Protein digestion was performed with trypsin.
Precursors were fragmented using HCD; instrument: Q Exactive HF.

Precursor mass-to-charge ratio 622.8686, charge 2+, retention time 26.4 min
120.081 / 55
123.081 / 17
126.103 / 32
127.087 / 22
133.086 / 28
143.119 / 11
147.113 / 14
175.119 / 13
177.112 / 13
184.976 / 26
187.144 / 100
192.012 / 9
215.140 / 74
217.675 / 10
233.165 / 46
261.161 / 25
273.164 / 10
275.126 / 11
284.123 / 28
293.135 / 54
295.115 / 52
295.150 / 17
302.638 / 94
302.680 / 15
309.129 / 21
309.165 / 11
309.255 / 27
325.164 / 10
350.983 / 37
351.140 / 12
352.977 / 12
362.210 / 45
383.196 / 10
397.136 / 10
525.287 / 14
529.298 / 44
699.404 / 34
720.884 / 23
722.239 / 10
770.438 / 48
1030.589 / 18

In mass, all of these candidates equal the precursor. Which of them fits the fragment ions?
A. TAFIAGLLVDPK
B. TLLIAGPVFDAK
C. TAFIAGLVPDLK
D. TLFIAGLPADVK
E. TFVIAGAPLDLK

The answer is D. Matching b and y ions: 1 for A, 3 for B, 1 for C, 7 for D and 1 for E.

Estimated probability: 0.99
Assigned peaks:
mz,ion
147.113,y1
529.298,y5
699.404,y7
770.438,y8
1030.589,y10
215.140,b2
362.210,b3
187.144,a2
284.123,internal PAD
120.081,imm F